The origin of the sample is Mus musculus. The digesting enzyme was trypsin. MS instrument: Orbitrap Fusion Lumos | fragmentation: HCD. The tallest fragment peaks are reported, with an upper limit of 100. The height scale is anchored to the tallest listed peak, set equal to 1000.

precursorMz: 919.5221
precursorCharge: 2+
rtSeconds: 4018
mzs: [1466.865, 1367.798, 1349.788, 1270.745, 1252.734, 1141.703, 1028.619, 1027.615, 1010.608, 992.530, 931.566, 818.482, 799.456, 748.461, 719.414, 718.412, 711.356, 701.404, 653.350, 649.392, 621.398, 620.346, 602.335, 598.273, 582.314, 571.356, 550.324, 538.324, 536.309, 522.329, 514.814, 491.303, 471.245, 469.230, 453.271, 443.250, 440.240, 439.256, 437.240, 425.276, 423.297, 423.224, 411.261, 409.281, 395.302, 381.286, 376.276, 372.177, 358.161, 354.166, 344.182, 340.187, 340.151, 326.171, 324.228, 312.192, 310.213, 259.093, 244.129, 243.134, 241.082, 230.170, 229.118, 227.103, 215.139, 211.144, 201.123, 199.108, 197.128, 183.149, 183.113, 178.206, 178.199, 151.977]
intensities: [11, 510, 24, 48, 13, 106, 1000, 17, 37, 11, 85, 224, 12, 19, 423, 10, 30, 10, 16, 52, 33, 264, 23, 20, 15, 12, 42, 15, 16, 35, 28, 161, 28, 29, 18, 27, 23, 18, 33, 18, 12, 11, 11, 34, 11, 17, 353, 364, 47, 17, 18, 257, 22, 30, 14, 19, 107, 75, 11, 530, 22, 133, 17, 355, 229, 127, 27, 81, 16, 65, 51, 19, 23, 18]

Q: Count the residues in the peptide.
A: The peptide has 14 residues.

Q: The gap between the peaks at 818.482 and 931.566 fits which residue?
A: The difference is 113.084, which corresponds to leucine or isoleucine (L/I), residue mass 113.084.

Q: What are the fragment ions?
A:
376.276: y1 +K[+229.1629]
491.303: y2 +D
620.346: y3 +E
719.414: y4 +V
818.482: y5 +V
931.566: y6 +L
1028.619: y7 +P
514.814: y7 2+
1141.703: y8 +L
571.356: y8 2+
1270.745: y9 +E
1367.798: y10 +P
1466.865: y11 +V
243.134: b2 +IE
372.177: b3 +E
471.245: b4 +V
602.335: y3-H2O
701.404: y4-H2O
1010.608: y7-H2O
1252.734: y9-H2O
1349.788: y10-H2O
354.166: b3-H2O
215.139: a2
344.182: a3
443.250: a4
183.149: int(LP-CO)
197.128: int(VP)
199.108: int(PE-CO)
201.123: int(EV-CO)
211.144: int(LP)
227.103: int(PE)
229.118: int(EV)
241.082: int(EE-H2O)
259.093: int(EE)
310.213: int(PLV)
324.228: int(LPL)
326.171: int(EVP)
340.151: int(EEV-H2O)
340.187: int(PEL)
358.161: int(EEV)
409.281: int(PLVV)
423.297: int(LPLV)
437.240: int(PELP)
439.256: int(VPEL)
453.271: int(ELPL)
538.324: int(PLVVE)
550.324: int(PELPL)
649.392: int(PELPLV)
653.350: int(PLVVED)
230.170: intact tag

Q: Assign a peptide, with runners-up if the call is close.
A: IEEVPELPLVVEDK[+229.1629]
Confidence: high
Alternatives: n/a

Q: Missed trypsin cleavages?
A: None.

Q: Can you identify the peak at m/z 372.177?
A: The ion b3 gives the peak at m/z 372.177; it corresponds to the first 3 residues (IEE), charge 1+.

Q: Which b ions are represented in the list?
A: b2, b3 and b4.

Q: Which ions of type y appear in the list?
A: y1, y2, y3, y4, y5, y6, y7, y8, y9, y10 and y11.